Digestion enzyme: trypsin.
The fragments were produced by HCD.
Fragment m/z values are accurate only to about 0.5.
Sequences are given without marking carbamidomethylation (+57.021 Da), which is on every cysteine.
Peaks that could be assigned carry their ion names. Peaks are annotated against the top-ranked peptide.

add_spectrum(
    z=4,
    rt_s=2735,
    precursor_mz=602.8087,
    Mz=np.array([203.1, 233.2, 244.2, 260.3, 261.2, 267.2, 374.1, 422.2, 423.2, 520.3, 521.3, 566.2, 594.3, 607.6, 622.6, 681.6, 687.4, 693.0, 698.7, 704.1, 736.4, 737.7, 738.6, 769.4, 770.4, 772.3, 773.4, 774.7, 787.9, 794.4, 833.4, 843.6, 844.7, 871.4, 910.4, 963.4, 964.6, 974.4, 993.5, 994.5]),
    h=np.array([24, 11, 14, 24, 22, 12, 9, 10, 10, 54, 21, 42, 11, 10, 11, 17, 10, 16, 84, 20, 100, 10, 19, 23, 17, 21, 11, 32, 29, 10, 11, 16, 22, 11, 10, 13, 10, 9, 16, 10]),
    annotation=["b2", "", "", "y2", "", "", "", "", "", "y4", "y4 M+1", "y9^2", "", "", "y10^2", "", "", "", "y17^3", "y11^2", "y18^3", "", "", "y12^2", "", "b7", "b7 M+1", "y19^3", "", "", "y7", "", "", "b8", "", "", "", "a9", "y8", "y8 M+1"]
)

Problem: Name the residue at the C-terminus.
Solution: K, lysine.

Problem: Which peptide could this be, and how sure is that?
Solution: SDIGRENVMYIHCTLVPYIK, 99%

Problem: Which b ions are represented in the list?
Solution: b2, b7 and b8.

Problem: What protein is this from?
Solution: CTP synthase (pyrG, P13242), residues 163 to 182.

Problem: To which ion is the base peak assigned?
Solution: The identity of the m/z 736.4 peak is y18^3: the last 18 residues (IGRENVMYIHCTLVPYIK), charge 3+.